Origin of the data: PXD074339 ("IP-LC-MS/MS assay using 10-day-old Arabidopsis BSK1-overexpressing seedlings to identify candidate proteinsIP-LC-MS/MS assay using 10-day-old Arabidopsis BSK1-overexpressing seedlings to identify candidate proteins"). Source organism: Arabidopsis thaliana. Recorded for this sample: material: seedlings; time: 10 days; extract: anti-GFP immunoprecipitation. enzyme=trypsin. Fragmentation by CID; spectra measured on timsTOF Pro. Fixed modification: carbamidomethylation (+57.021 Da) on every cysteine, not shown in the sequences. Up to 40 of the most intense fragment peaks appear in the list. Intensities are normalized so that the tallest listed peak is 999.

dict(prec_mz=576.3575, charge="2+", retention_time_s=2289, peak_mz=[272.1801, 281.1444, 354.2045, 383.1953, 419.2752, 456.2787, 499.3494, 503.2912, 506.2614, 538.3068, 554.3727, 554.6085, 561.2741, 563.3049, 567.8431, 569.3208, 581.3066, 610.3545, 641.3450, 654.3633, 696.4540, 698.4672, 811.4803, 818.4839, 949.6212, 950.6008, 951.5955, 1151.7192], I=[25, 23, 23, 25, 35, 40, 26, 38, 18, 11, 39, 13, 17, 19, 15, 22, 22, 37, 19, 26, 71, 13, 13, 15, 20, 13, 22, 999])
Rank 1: LWRPTPLIR
Confidence: probable
Not ruled out: none
Mods: none
Monoisotopic mass: 1150.6975 Da
Mass error: +2.6 ppm
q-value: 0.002
Ion assignments:
m/z 272.1801: a2+
m/z 456.2787: b3+
m/z 567.8431: precursor-NH3++
m/z 654.3633: b5+
m/z 696.4540: y6+